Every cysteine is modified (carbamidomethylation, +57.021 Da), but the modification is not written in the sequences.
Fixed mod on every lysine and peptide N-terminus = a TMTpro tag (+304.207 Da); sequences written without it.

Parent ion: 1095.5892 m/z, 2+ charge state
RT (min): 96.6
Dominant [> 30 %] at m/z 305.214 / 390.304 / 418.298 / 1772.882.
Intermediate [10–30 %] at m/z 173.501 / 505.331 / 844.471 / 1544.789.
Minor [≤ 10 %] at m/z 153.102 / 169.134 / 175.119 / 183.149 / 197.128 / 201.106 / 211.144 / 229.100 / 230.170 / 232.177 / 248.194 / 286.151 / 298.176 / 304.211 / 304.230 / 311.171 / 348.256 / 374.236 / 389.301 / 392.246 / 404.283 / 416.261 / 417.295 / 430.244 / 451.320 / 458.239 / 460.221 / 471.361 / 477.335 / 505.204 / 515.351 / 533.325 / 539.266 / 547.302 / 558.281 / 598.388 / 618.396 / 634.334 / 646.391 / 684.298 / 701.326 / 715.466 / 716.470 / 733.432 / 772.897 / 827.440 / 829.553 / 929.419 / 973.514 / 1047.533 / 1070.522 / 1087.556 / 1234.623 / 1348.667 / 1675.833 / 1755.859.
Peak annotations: y1 +R at 175.119, y3 +LQ at 416.261, y4 +M at 547.302, y5 +S at 634.334, y7 +PL at 844.471, y8 +E at 973.514, y9 +N at 1087.556, y10 +F at 1234.623, y11 +N at 1348.667, y13 +PV at 1544.789, y13^2 at 772.897, y14 +M at 1675.833, y15 +P at 1772.882, b1 +I at 418.298, b2 +P at 515.351, b3 +M at 646.391, y2-NH3 at 286.151, y7-NH3 at 827.440, y9-NH3 at 1070.522, y15-NH3 at 1755.859, a1 at 390.304, a3 at 618.396, int(PV-CO) at 169.134, int(PL-CO) at 183.149, int(PV) at 197.128, int(PM-CO) at 201.106, int(PL) at 211.144, int(PM) at 229.100, int(PLS) at 298.176, int(PVN) at 311.171, int(PVNF) at 458.239, int(SMLQ) at 460.221, int(NFNE) at 505.204, int(PMPVN) at 539.266, int(PVNFNE) at 701.326, tag ion at 305.214
Matches:
- IPMPVNFNEPLSMLQR (99%)
PTMs: only the fixed ones; Formula: C92[13C]7H161N23[15N]2O26S2; Bonds covered: 12 of 15; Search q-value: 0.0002; Precursor neutral mass: 2189.164 Da

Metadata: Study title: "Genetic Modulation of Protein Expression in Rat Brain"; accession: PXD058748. Taxon: Rattus norvegicus. Experimental condition: material: whole brain. The proteins had been digested by trypsin. The instrument was Orbitrap Fusion, and the fragmentation method was HCD.